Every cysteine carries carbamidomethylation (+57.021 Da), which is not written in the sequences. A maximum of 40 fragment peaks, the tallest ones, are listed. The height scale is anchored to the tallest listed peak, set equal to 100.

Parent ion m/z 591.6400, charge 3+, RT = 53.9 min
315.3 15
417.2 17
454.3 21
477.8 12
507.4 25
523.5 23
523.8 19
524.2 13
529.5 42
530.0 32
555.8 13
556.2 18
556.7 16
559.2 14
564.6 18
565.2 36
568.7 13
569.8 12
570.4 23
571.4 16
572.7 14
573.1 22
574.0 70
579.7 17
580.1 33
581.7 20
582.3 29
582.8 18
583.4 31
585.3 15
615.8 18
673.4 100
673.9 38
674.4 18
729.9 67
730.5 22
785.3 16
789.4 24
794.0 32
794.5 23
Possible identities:
#1 ADQIDLKSLDEQLER - 0.99
Theoretical neutral mass: 1771.8952 Da
Matched intensity: 30%
Source protein: Serine/threonine-protein kinase 52 (CBC2, Q9FGB1)
Position in protein: 11-25
Taxon: Arabidopsis thaliana
Fragment assignments: 315.3: b3; 417.2: y3; 530.0: y13+++; 615.8: y10++; 673.4: y11++; 729.9: y12++; 789.4: y6; 794.0: y13++

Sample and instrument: The origin of the sample is Arabidopsis thaliana. Recorded for this sample: strain: Col-0; material: seedlings; time: 12 days growth; extract: Strep-Tactin affinity purification of TST-AGO1 complexes. The protease used was trypsin. The measurements used Orbitrap Fusion as the mass spectrometer and CID for fragmentation. Expect fragment mass errors of up to 0.5 m/z.